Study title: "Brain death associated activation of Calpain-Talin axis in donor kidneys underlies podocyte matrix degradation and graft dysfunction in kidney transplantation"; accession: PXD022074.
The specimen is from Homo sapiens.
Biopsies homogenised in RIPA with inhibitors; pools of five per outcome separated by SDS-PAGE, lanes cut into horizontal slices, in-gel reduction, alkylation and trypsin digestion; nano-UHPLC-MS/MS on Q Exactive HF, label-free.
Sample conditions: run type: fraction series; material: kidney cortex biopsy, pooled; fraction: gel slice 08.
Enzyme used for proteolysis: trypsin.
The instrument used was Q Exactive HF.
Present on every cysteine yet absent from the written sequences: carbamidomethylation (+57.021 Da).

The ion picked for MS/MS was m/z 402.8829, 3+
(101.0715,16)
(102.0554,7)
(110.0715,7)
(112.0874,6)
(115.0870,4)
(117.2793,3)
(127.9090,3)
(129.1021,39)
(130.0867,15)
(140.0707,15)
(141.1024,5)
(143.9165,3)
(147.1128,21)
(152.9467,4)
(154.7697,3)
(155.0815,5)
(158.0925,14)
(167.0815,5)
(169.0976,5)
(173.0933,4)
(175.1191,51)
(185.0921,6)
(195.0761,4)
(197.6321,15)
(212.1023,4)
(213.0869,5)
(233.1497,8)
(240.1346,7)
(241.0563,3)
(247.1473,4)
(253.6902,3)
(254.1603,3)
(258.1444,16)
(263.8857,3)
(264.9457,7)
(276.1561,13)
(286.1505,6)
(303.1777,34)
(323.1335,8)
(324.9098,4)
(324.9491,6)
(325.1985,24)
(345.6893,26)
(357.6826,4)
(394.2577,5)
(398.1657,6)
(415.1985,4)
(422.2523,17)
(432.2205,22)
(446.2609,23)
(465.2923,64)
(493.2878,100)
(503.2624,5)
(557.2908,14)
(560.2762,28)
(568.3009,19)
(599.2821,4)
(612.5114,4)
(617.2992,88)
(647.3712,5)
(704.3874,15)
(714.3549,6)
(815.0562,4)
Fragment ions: 175.1191: y1 +R; 303.1777: y2 +Q; 432.2205: y3 +E; 503.2624: y4 +A; 560.2762: y5 +G; 617.2992: y6 +G; 714.3549: y7 +P; 357.6826: y7 2+; 568.3009: y11 2+; 169.0976: b2 +AP; 325.1985: b3 +R; 422.2523: b4 +P; 493.2878: b5 +A; 247.1473: b5 2+; 647.3712: b7 +PG; 704.3874: b8 +G; 158.0925: y1-NH3; 286.1505: y2-NH3; 415.1985: y3-NH3; 599.2821: y6-H2O; 141.1024: a2; 394.2577: a4; 465.2923: a5; 155.0815: internal PG; 212.1023: internal PGG; 254.1603: internal PR; 101.0715: imm. Q; 102.0554: imm. E; 112.0874: imm. R-NH3
Call: APRPAPGGAEQR
Certainty: 99%
Modifications: none; Explained intensity: 65%; Backbone bonds with an ion: 11 of 11; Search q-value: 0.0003; From protein: Endonuclease domain-containing 1 protein (ENDOD1, O94919); Residues: 83-94; Measured neutral mass: 1205.627 Da